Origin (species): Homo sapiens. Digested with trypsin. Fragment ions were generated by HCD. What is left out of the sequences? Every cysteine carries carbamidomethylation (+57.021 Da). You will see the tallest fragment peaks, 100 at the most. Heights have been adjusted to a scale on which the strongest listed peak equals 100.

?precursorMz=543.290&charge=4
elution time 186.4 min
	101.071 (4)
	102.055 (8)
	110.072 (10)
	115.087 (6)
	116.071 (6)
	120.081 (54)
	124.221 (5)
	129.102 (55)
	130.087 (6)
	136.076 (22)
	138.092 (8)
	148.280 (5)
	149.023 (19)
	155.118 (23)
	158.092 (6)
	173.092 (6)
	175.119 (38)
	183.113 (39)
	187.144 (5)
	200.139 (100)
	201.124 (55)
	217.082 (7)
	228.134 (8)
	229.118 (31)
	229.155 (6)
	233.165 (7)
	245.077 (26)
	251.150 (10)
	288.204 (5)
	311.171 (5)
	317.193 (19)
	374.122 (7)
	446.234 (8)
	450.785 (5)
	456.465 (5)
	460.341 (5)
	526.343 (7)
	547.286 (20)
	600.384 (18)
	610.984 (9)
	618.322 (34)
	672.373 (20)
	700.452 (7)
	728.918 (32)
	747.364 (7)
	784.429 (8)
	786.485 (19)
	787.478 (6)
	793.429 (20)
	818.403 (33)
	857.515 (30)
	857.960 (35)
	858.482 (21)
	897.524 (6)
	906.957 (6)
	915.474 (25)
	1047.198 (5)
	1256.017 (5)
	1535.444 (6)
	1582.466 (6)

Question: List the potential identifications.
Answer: NLLDEELQRLKAEATEAAR
Chance of being right: 99%
Competing matches: none found

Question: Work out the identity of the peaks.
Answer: [(175.119, "y1"), (317.193, "y3"), (446.234, "y4"), (547.286, "y5"), (618.322, "y6"), (747.364, "y7"), (818.403, "y8"), (672.373, "y12²⁺"), (728.918, "y13²⁺"), (793.429, "y14²⁺"), (857.960, "y15²⁺"), (915.474, "y16²⁺"), (228.134, "b2"), (158.092, "y1-NH3"), (784.429, "y14-H2O²⁺"), (906.957, "y16-NH3²⁺"), (200.139, "a2"), (173.092, "int AT"), (201.124, "int LD-CO"), (217.082, "int DE-CO"), (229.118, "int LD"), (245.077, "int DE"), (374.122, "int DEE"), (526.343, "int QRLK"), (101.071, "imm. Q"), (102.055, "imm. E")]

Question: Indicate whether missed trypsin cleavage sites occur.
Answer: 2 found, after R9 and K11.